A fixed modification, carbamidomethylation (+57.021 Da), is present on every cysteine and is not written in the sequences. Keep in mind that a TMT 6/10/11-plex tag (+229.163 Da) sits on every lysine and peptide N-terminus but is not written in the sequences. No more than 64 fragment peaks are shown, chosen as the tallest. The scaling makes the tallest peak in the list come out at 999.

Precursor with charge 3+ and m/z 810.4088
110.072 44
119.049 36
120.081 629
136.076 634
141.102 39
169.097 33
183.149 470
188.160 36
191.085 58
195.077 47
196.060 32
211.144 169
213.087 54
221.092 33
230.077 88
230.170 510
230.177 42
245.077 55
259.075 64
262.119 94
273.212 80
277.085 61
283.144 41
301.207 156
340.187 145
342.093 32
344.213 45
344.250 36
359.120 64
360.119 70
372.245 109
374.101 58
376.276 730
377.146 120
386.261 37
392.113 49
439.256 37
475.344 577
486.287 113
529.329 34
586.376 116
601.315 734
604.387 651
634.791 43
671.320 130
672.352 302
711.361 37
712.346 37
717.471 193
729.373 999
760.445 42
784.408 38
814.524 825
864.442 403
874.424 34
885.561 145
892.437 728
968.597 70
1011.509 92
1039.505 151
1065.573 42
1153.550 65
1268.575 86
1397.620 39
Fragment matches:
376.276 y1 +K
475.344 y2 +V
604.387 y3 +E
717.471 y4 +I
814.524 y5 +P
885.561 y6 +A
301.207 b1 +A
372.245 b2 +A
486.287 b3 +N
601.315 b4 +D
672.352 b5 +A
729.373 b6 +G
892.437 b7 +Y
1039.505 b8 +F
1153.550 b9 +N
1268.575 b10 +D
1397.620 b11 +E
586.376 y3-H2O
968.597 y7-CH4SO
711.361 b6-H2O
712.346 b6-NH3
874.424 b7-H2O
273.212 a1
344.250 a2
864.442 a7
1011.509 a8
141.102 int AP-CO
169.097 int AP
183.149 int PI-CO
211.144 int PI
221.092 int GY
230.077 int ND
245.077 int DE
259.075 int EM[+15.9949]-H2O
262.119 int FN
277.085 int EM[+15.9949]
340.187 int PIE
359.120 int NDE
374.101 int DEM[+15.9949]-H2O
377.146 int FND
392.113 int DEM[+15.9949]
439.256 int PIEV
120.081 immonium F
136.076 immonium Y
230.170 whole tag
Putative peptide: AANDAGYFNDEM[+15.9949]APIEVK (very strong, 99%)
PTMs: oxidation on M12
Elemental formula: C101[13C]8H167N23[15N]2O35S
Theoretical neutral mass: 2428.1986 Da
Mass error: +2.4 ppm
Cleavages seen: 17 of 17
Protein: 3-ketoacyl-CoA thiolase, mitochondrial (ACAA2, P42765)
Protein positions: 192-209
Organism: Homo sapiens
Measured neutral mass: 2428.205 Da
Order taken from the database: none

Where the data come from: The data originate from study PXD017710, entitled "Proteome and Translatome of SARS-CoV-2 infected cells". The sample was taken from Homo sapiens. Sample conditions: run type: fraction series; material: cells; fraction: 3. Digested with trypsin. MS2 spectra: HCD, acquired on Q Exactive HF.